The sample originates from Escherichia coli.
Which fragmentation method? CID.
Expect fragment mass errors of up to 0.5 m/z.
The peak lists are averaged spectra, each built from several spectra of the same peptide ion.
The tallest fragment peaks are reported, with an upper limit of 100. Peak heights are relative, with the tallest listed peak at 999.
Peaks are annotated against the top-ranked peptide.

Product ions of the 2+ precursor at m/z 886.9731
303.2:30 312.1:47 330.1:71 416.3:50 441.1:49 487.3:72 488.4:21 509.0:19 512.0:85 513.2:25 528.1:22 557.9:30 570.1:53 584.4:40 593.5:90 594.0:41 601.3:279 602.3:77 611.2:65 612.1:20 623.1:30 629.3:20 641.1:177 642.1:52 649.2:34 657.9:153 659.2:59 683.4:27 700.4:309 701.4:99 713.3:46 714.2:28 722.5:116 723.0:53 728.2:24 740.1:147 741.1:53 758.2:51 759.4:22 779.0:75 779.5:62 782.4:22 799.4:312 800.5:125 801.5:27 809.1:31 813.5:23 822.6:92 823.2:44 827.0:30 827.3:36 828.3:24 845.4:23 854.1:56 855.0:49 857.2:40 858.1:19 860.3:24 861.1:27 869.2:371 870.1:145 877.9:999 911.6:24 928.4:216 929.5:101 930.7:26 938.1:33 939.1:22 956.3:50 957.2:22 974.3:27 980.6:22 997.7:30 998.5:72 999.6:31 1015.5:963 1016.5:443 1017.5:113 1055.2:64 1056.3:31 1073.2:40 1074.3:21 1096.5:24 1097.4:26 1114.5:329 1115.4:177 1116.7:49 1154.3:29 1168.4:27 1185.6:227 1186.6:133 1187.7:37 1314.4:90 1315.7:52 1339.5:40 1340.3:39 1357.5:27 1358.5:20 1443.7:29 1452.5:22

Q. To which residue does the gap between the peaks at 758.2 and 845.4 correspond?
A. It works out to 87.2, which fits serine (S) (residue mass 87.0).

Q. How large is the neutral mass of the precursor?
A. The neutral mass is 1771.932 Da, from (m/z − 1.00728) × 2.

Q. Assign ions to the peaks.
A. y2 +KR 303.2, y3 +L 416.3, y4 +A 487.3, y5 +N 601.3, y6 +V 700.4, y7 +V 799.4, y8 +E 928.4, y9 +S 1015.5, y10 +V 1114.5, y11 +A 1185.6, y11++ 593.5, y12++ +E 657.9, y13 +E 1443.7, y13++ 722.5, y15++ +SI 822.6, b3 +ESI 330.1, b6 +EEA 659.2, b7 +V 758.2, b8 +S 845.4, b9 +E 974.3, b13 1357.5, y6-NH3 683.4, y7-NH3 782.4, y9-NH3 998.5, y10-H2O 1096.5, b3-H2O 312.1, b4-H2O 441.1, b5-H2O 570.1, b6-H2O 641.1, b8-H2O 827.3, b9-H2O 956.3, b13-H2O 1339.5, precursor-H2O++ 877.9, y4 isotope 488.4, y5 isotope 602.3, b6-H2O isotope 642.1, y6 isotope 701.4, y7 isotope 800.5, b8-H2O isotope 828.3, y8 isotope 929.5, b9-H2O isotope 957.2, y9-NH3 isotope 999.6, y9 isotope 1016.5, y10 isotope 1115.4, y11 isotope 1186.6, b13-H2O isotope 1340.3, b13 isotope 1358.5

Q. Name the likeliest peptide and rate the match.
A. ESIEEAVSEVVNALKR
Assignment confidence: 99%

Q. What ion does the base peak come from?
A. At m/z 877.9 the ion is precursor-H2O++, which denotes the whole peptide after loss of water.

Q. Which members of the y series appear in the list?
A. y2, y3, y4, y5, y6, y7, y8, y9, y10, y11, y12, y13 and y15.